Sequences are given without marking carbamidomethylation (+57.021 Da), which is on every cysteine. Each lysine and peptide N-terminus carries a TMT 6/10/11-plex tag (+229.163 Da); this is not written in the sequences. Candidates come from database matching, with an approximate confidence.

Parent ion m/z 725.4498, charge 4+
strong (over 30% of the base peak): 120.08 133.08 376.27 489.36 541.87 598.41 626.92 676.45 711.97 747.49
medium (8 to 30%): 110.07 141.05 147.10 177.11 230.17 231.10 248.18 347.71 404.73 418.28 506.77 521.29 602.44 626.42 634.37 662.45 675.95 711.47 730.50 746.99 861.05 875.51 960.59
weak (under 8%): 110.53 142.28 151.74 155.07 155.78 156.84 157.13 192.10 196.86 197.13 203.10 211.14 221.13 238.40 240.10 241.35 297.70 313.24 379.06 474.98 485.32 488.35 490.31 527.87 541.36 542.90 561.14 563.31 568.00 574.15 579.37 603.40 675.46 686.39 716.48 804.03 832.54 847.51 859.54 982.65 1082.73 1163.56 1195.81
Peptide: IKPTALIGVAAIGGAFTEQILK
Reliability: 99%
Also possible: none found
Modified residues: only the fixed ones
Calculated monoisotopic mass: 2897.7926 Da
Precursor mass error: -7.8 ppm
Backbone bonds with an ion: 16 of 21
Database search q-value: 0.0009
Measured neutral mass: 2897.770 Da
Peaks accounted for: 711.97 -> b10++, 626.92 -> b8++, 747.49 -> b11++, 676.45 -> b9++, 489.36 -> y2, 376.27 -> y1, 120.08 -> imm F, 598.41 -> b7++, 541.87 -> b6++, 602.44 -> y3, 230.17 -> cleaved tag, 730.50 -> y4, 231.10 -> int TE, 861.05 -> b14++, 960.59 -> y6, 832.54 -> b13++, 1082.73 -> b6, 485.32 -> b5++, 1195.81 -> b7, 859.54 -> y5, 804.03 -> b12++, 203.10 -> int TE-CO

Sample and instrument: Digestion of the proteins employed trypsin. Peptide fragmentation: HCD.